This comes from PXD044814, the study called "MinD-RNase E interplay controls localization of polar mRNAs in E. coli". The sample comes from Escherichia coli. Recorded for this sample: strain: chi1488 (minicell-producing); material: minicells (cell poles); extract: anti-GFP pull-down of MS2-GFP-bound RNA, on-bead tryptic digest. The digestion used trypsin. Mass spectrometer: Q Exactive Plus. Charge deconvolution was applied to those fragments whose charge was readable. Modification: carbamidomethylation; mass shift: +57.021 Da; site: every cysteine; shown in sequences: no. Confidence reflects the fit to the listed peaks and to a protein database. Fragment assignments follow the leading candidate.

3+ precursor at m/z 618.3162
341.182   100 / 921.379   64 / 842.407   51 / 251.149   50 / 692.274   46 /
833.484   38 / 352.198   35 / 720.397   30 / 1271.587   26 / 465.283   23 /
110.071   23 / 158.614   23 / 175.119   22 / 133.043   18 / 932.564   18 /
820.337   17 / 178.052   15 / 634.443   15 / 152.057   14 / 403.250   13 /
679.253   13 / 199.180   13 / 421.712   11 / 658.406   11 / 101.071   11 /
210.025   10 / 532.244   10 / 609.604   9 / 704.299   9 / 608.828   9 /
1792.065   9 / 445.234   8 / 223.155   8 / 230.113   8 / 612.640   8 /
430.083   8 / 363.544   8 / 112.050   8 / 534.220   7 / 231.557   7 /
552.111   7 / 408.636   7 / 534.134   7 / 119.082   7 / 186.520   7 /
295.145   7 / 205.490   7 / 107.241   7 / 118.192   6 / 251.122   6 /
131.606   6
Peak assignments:
175.119 → y1
532.244 → y4
692.274 → y5
820.337 → y6
921.379 → y7
352.198 → b3
465.283 → b4
720.397 → b7
833.484 → b8
932.564 → b9
612.640 → prec-NH3+++
101.071 → immonium Q
110.071 → immonium H
133.043 → immonium C(cam)
Best match: ITHIPTGIVTQCQNDR (confidence 0.99)
PTMs: only the fixed ones | Calculated monoisotopic mass: 1851.9261 Da | Explained intensity: 40% | Bonds covered: 9 of 15 | Protein: Peptide chain release factor 2 (prfB, P66024) | Protein's organism: Escherichia coli | Precursor neutral mass: 1851.927 Da